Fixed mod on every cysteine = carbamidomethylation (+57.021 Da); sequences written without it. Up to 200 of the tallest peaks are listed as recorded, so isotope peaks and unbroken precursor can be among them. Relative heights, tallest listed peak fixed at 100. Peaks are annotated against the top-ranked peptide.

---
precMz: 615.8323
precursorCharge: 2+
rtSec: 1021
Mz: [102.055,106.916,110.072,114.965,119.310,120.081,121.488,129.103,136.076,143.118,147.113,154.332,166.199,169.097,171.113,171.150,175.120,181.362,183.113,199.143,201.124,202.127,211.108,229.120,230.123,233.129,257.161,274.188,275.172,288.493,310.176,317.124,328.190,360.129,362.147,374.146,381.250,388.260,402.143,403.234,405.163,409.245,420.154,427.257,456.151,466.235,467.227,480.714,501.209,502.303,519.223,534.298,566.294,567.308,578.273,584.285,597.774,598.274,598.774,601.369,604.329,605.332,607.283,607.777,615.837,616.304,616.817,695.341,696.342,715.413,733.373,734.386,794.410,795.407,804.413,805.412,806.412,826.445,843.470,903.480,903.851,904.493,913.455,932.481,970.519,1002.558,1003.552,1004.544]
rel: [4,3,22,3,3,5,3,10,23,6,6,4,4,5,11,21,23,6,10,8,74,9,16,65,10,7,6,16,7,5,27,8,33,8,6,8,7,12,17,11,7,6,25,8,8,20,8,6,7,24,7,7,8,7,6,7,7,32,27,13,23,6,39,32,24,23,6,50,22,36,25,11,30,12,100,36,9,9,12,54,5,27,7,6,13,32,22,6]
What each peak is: y1 = 147.113 | y2 = 275.172 | y3 = 388.260 | y5 = 604.329 | y6 = 733.373 | y7 = 804.413 | y8 = 903.480 | y9 = 1002.558 | b2 = 229.120 | b3 = 328.190 | b4 = 427.257 | y1-H2O = 129.103 | y2-H2O = 257.161 | b2-H2O = 211.108 | b3-H2O = 310.176 | b4-H2O = 409.245 | a1 = 102.055 | a2 = 201.124 | precursor^2+ = 615.837 | int. VA-CO = 143.118 | int. VA = 171.113 | int. VV-CO = 171.150 | int. VV = 199.143 | a2 13C = 202.127 | b2 13C = 230.123 | y5 13C = 605.332 | y7 13C = 805.412 | y7 13C2 = 806.412
First choice: EVVVAESELQK, 99%
Modifications: none
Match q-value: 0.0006
Protein match: Protein DPCD (DPCD, Q9BVM2)
Residues: 175-185
Neutral mass: 1229.650 Da
Residues the ladder does not order: E1-V2, S7-E8

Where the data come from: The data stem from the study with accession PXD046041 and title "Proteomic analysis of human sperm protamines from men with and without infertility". The sample originates from Homo sapiens. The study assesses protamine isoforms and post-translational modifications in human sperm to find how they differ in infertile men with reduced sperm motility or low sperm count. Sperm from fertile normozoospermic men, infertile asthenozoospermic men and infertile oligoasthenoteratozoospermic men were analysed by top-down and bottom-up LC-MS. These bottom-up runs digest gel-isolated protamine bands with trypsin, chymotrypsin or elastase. Experimental condition: material: sperm; extract: acid-extracted protamines, gel bands of protamine 1 and 2. The protease used was trypsin. Data were collected on Orbitrap Fusion Lumos.